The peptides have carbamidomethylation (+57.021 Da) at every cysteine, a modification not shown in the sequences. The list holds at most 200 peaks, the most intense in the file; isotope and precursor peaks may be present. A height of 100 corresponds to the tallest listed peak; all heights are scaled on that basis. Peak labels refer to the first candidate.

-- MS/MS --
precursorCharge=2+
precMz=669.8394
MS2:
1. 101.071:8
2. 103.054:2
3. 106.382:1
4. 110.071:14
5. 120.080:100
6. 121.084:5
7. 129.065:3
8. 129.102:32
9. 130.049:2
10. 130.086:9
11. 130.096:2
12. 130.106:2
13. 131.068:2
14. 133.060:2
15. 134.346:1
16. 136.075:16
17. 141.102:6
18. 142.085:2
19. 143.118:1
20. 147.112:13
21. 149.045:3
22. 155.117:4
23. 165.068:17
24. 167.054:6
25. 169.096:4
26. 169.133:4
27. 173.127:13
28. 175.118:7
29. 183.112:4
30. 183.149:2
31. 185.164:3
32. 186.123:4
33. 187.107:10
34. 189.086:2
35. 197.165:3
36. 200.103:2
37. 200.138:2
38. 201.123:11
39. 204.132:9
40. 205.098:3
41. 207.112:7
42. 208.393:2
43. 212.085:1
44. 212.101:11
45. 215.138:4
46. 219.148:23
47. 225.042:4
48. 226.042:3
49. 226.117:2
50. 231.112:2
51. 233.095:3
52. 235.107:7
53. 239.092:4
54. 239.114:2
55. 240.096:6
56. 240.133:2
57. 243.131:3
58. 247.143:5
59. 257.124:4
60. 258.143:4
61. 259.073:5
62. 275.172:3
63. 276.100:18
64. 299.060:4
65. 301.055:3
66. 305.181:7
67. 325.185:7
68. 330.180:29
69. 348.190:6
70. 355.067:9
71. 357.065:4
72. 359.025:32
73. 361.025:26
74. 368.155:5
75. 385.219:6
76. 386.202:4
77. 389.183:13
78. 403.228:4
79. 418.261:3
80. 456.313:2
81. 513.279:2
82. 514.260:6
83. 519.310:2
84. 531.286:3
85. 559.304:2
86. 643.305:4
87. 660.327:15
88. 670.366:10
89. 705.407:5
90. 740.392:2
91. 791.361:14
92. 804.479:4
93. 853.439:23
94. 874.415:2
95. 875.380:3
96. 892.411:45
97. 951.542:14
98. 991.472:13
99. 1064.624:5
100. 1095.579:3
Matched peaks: 147.11 [y1], 275.17 [y2], 403.23 [y3], 531.29 [y4], 660.33 [y5], 791.36 [y6], 892.41 [y7], 991.47 [y8], 201.12 [b2], 348.19 [b3], 129.10 [y1-H2O], 130.09 [y1-NH3], 258.14 [y2-NH3], 385.22 [y3-H2O], 386.20 [y3-NH3], 513.28 [y4-H2O], 514.26 [y4-NH3], 643.31 [y5-NH3], 874.42 [y7-H2O], 875.38 [y7-NH3], 183.11 [b2-H2O], 330.18 [b3-H2O], 173.13 [a2], 101.07 [immonium Q], 120.08 [immonium F], 121.08 [immonium F isotope]
Peptide call: LSFVTMEQQQK (prob. 99%)
PTMs: none
Calculated monoisotopic mass: 1337.6649 Da
Precursor error: -0.5 ppm
Matched intensity: 45%
Source protein: Actin cytoskeleton-regulatory complex protein PAN1 (DASC09_032140, A0AAV5QMC1)
Location: 160-170
Measured neutral mass: 1337.664 Da

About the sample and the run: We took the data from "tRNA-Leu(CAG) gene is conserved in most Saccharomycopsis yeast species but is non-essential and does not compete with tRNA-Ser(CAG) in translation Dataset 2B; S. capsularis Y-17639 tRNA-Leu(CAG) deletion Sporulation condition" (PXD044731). Source organism: Saccharomycopsis capsularis. The study asks whether the conserved tRNA-Leu(CAG) gene in Saccharomycopsis yeasts, which translate CUG as serine, contributes to translation, particularly during sporulation. This dataset covers a tRNA-Leu(CAG) deletion strain of S. capsularis grown under sporulation conditions, analysed by shotgun proteomics to check how CUG codons are translated. The sample: strain: NRRL Y-17639; genotype: tRNA-Leu(CAG) deletion; material: cells; treatment: sporulation condition; medium: YM agar; time: 24 days at 25 °C. Enzyme: trypsin. Tandem mass spectra were obtained on Q Exactive. Multiply charged fragments may be listed at their singly charged m/z, since the data were charge-deconvoluted.